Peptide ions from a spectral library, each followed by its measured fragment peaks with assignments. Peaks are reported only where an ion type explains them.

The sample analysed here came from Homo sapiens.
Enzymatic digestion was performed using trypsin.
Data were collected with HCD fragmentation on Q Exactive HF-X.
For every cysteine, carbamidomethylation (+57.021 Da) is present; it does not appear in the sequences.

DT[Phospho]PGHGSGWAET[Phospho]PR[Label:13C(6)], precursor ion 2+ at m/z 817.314
m/z:261.166 | RelativeIntensity:3 | label:y2-NH3
m/z:278.192 | RelativeIntensity:100 | label:y2
m/z:292.141 | RelativeIntensity:4 | label:int. PGH
m/z:361.229 | RelativeIntensity:7 | label:y3-H3PO4
m/z:459.207 | RelativeIntensity:2 | label:y3
m/z:490.205 | RelativeIntensity:9 | label:b5-H3PO4
m/z:543.264 | RelativeIntensity:12 | label:y10-H3PO4²⁺
m/z:547.226 | RelativeIntensity:4 | label:b6-H3PO4
m/z:561.310 | RelativeIntensity:4 | label:y5-H3PO4
m/z:588.175 | RelativeIntensity:4 | label:b5
m/z:592.254 | RelativeIntensity:11 | label:y10²⁺
m/z:620.303 | RelativeIntensity:27 | label:y12-H3PO4²⁺
m/z:634.260 | RelativeIntensity:3 | label:b7-H3PO4
m/z:659.288 | RelativeIntensity:6 | label:y5
m/z:660.288 | RelativeIntensity:6 | label:y12-H2O²⁺
m/z:660.780 | RelativeIntensity:3 | label:y12-NH3²⁺
m/z:669.291 | RelativeIntensity:25 | label:y12²⁺
m/z:759.809 | RelativeIntensity:9 | label:y13²⁺
m/z:804.413 | RelativeIntensity:5 | label:y7-H3PO4
m/z:891.443 | RelativeIntensity:6 | label:y8-H3PO4
m/z:902.385 | RelativeIntensity:5 | label:y7
m/z:948.466 | RelativeIntensity:23 | label:y9-H3PO4
m/z:989.422 | RelativeIntensity:4 | label:y8
m/z:1046.443 | RelativeIntensity:14 | label:y9
m/z:1077.449 | RelativeIntensity:3 | label:b11-H3PO4
m/z:1085.516 | RelativeIntensity:4 | label:y10-H3PO4
m/z:1183.494 | RelativeIntensity:3 | label:y10
m/z:1258.453 | RelativeIntensity:8 | label:b12-H3PO4
Match confidence: very high, 99%